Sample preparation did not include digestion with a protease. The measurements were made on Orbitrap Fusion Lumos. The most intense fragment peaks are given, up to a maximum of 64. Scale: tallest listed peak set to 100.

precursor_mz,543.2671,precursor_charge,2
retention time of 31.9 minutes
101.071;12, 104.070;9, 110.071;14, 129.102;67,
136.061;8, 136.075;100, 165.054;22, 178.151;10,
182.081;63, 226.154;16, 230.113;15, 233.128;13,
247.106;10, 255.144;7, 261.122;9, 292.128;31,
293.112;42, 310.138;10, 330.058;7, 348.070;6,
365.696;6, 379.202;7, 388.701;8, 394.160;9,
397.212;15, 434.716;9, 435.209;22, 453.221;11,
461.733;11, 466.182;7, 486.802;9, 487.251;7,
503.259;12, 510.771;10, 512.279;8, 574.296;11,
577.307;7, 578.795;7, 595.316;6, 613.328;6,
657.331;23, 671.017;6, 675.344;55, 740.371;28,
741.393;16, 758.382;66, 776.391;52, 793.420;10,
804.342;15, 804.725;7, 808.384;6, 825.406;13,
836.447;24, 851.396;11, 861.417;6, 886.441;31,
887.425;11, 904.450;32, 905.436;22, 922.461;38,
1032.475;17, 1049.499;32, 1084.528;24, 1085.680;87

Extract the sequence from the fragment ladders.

Converting the precursor at m/z 543.2671 (2+) to neutral mass gives 1084.520 Da.

y fragments, read from the C-terminus, starting with one water and one proton (19.018):
y1 182.081: +163.063 = Y
y2 310.138: +128.057 = Q
y? 825.406: +515.268 = a gap of unknown composition
y? 922.461: +97.055 = P
End of the y ladder to MH+: 163.07 = Y

In the b series, reading runs from the N-terminus and begins at a proton (1.007):
b2 261.122: +260.115 = a gap that may be L/I + M(+15.99), or P + Y (this step gives no order)
b4 503.259: +242.137 = a gap that may be E + L/I, or K + N (this step gives no order)
b5 574.296: +71.037 = A
b6 675.344: +101.048 = T
b7 776.391: +101.047 = T
b8 904.450: +128.059 = Q
Step from the final b ion to the whole peptide (MH+ - H2O): 163.07 = Y

Partial sequence: YP<242.137>ATTQY.

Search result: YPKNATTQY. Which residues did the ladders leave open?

242.137: KN, 242.138 by calculation
Whole peptide: calculated 1084.519 Da, measured 1084.520.

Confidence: 99%
Marked peaks: 101.071 imm Q; 136.075 imm Y; 182.081 y1; 226.154 PK internal; 230.113 TQ internal; 233.128 a2; 261.122 b2; 292.128 y2-H2O; 293.112 y2-NH3; 310.138 y2; 388.701 b7^2; 394.160 y3-NH3; 453.221 y8-NH3^2; 461.733 y8^2; 503.259 b4; 512.279 PKNAT internal; 574.296 b5; 613.328 PKNATT internal; 657.331 b6-H2O; 675.344 b6; 758.382 b7-H2O; 776.391 b7; 808.384 y7-NH3; 825.406 y7; 886.441 b8-H2O; 887.425 b8-NH3; 904.450 b8; 905.436 y8-NH3; 922.461 y8